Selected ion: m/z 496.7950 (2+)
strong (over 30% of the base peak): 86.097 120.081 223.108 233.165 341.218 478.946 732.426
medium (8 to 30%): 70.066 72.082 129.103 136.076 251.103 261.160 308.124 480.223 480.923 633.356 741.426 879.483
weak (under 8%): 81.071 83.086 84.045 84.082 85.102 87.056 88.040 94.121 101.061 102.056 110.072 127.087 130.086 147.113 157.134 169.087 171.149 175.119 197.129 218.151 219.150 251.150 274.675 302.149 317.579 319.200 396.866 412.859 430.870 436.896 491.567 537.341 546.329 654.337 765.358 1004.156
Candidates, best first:
- LFVSNLTAK - firm
Modifications: none | Chemical formula: C46H77N11O13 | Precursor mass error: +5.2 ppm | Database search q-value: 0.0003 | Protein: Essential nuclear protein 1 (ENP1, P38333) | Protein's organism: Saccharomyces cerevisiae | Residues the ladder does not order: L1-F2, N5-L6
Ions assigned: [(86.097, "immonium L/I"), (732.426, "y7"), (233.165, "a2"), (120.081, "immonium F"), (633.356, "y6"), (261.160, "b2"), (72.082, "immonium V"), (129.103, "y1-H2O"), (319.200, "y3"), (147.113, "y1"), (546.329, "y5"), (218.151, "y2"), (130.086, "y1-NH3"), (84.082, "immonium K-NH3"), (87.056, "immonium N")]

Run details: The biological material was derived from Saccharomyces cerevisiae. Conditions of this sample: treatment: anti-FLAG pull-down (bait Xrn1-FLAG); extract: SDS-PAGE in-gel tryptic digest. Enzyme: trypsin. MS2 spectra: HCD, acquired on Q Exactive.